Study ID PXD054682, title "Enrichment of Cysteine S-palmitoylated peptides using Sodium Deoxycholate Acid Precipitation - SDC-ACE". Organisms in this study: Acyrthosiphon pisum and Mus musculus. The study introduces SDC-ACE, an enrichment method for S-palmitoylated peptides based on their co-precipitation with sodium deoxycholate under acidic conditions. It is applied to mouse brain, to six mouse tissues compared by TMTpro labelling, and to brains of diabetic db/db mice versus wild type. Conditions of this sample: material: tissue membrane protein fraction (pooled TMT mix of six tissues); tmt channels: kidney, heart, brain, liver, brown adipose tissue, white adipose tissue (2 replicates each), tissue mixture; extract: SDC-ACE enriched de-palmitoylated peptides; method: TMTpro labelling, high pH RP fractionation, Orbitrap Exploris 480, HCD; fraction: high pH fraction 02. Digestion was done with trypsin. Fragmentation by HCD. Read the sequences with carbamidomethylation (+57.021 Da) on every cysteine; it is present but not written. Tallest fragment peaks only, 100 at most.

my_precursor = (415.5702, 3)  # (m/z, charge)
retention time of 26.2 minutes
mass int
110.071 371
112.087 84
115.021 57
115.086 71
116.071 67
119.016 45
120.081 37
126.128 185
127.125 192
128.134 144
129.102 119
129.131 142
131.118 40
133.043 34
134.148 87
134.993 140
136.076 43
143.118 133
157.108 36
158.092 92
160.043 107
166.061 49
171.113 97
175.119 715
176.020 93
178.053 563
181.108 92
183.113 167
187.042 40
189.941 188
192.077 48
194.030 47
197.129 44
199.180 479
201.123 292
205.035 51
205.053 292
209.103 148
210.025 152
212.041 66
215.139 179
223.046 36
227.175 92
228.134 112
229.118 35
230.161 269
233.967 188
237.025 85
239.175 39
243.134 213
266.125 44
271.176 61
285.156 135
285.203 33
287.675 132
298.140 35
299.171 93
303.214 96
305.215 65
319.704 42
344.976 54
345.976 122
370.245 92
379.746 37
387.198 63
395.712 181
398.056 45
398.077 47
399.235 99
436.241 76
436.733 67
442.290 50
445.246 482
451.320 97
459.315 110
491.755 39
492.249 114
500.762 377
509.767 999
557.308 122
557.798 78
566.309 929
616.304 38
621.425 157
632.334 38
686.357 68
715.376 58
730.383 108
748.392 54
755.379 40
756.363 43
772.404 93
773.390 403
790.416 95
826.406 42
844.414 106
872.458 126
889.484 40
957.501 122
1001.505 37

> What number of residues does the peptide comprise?
Its length is 10 residues.

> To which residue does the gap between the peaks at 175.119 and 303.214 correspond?
gap=128.095; residue=lysine (K); residue mass=128.095

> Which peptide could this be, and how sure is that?
ILEVSEDRKR, probability 0.99

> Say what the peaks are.
- 509.767: y8^2
- 566.309: y9^2
- 175.119: y1
- 445.246: y7^2
- 199.180: a2
- 773.390: y6-NH3
- 500.762: y8-H2O^2
- 201.123: EV-CO internal
- 230.161: y3^2
- 243.134: LE internal
- 395.712: y6^2
- 215.139: LE-CO internal
- 287.675: y4^2
- 872.458: y7-NH3
- 459.315: y3
- 303.214: y2
- 790.416: y6
- 772.404: y6-H2O
- 227.175: b2
- 158.092: y1-NH3
- 112.087: immonium R-NH3
- 557.798: y9-NH3^2
- 436.241: y7-H2O^2
- 686.357: y5-NH3
- 436.733: y7-NH3^2
- 387.198: y6-NH3^2
- 442.290: y3-NH3
- 889.484: y7
- 1001.505: y8-NH3
- 157.108: y1-H2O
- 229.118: EV internal
- 285.203: y2-H2O

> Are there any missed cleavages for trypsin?
No cut occurred after R8 and K9, so the count is 2.

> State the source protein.
Breast cancer anti-estrogen resistance protein 3 homolog (Bcar3, Q9QZK2, Mus musculus), residues 561 to 570.

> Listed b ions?
b2.